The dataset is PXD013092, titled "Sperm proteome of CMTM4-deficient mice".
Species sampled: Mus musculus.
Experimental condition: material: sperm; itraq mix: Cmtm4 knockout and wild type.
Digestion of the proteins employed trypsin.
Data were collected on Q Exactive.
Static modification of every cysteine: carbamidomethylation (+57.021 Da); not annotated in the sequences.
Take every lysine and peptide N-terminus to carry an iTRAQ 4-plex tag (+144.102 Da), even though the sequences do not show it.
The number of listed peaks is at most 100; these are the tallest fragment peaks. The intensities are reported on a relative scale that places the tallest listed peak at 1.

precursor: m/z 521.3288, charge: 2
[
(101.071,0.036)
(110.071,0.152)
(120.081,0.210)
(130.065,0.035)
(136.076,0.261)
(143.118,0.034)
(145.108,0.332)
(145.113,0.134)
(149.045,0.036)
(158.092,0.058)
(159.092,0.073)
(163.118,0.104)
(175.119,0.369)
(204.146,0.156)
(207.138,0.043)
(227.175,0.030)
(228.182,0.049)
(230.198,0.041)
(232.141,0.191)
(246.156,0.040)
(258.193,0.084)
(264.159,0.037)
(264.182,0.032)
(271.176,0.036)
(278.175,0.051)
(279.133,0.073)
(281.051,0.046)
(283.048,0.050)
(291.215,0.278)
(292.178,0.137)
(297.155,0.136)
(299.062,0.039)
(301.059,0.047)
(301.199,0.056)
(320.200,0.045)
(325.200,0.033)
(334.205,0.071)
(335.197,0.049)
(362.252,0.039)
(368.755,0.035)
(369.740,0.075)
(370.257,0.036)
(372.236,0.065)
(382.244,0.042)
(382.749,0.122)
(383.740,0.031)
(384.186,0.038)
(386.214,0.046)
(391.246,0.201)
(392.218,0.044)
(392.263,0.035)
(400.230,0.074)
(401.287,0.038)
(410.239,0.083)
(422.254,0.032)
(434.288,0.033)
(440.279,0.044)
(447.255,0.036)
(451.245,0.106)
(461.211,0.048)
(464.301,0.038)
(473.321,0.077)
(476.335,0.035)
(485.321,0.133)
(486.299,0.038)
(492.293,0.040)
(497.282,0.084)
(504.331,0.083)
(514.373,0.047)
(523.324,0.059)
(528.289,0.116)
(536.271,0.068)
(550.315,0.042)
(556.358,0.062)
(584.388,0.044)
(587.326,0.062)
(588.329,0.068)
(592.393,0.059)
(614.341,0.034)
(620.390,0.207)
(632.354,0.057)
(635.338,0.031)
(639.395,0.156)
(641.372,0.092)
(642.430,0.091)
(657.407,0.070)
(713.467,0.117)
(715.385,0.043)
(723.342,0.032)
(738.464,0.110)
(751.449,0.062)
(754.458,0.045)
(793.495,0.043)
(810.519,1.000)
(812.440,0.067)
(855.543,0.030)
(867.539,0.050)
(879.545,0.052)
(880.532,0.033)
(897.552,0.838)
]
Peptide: SPAQILLR (prob. 50%); alternatively SPAQILIR (prob. 50%)
Mass alone cannot separate the I and L versions.
Interpreted peaks (first sequence):
y7: 810.519
y1: 175.119
whole tag: 145.108
b1: 232.141
a1: 204.146
int(PAQ): 297.155
y6: 713.467
b4: 528.289
b5: 641.372
y5: 642.430
int(PAQI): 410.239
b3: 400.230
a3: 372.236
int(PAQIL): 523.324
y1-NH3: 158.092
a2: 301.199
b7: 867.539
y4: 514.373
b6: 754.458
y7-NH3: 793.495
y3: 401.287
y2-NH3: 271.176
Q immonium: 101.071